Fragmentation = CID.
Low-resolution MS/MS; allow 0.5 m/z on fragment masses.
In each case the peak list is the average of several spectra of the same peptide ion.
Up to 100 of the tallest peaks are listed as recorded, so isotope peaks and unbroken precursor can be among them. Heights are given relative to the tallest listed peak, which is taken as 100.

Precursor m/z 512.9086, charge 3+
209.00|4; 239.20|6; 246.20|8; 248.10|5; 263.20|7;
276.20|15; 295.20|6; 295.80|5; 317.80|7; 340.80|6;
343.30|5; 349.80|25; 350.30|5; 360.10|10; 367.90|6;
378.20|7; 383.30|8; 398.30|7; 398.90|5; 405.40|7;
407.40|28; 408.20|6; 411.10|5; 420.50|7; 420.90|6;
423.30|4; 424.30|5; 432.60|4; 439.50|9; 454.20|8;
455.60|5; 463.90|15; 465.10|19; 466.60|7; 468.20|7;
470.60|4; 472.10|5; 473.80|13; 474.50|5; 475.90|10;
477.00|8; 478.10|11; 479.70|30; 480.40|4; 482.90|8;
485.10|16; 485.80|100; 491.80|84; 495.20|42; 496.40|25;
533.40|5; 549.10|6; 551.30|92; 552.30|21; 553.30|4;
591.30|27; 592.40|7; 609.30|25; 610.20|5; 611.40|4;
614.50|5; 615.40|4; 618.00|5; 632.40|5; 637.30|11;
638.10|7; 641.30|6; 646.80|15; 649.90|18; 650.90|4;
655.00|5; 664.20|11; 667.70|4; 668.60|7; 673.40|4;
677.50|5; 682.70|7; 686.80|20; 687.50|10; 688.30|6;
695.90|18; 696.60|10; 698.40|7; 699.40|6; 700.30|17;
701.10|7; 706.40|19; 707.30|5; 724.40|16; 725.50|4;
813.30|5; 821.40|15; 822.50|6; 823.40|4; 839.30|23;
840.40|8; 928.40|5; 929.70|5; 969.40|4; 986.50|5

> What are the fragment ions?
246.20 = y2 +VK, 383.30 = y3 +H, 454.20 = y4 +A, 551.30 = y5 +P, 276.20 = y5^2, 698.40 = y6 +M(ox), 349.80 = y6^2, 813.30 = y7 +D, 407.40 = y7^2, 928.40 = y8 +D, 465.10 = y8^2, 649.90 = y12^2, 700.30 = y13^2 +T, 239.20 = b2 +HT, 609.30 = b6, 724.40 = b7 +D, 839.30 = b8 +D, 986.50 = b9 +M(ox), 695.90 = b13^2, 591.30 = b6-H2O, 706.40 = b7-H2O, 821.40 = b8-H2O, 637.30 = b12-H2O^2, 686.80 = b13-H2O^2, 552.30 = y5 13C, 592.40 = b6-H2O 13C, 610.20 = b6 13C, 707.30 = b7-H2O 13C, 725.50 = b7 13C, 822.50 = b8-H2O 13C, 840.40 = b8 13C

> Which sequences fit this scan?
HTAEGLDDM(ox)PAHVK
Confidence: 0.99

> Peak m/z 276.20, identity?
m/z 276.20 = y5^2; the last 5 residues (PAHVK), charge 2+.

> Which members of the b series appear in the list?
b2, b6, b7, b8, b9 and b13.

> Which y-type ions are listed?
y2, y3, y4, y5, y6, y7, y8, y12 and y13.

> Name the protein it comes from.
UPF0047 protein C4A8.02c (SPAC4A8.02c, O14155), residues 80 to 93.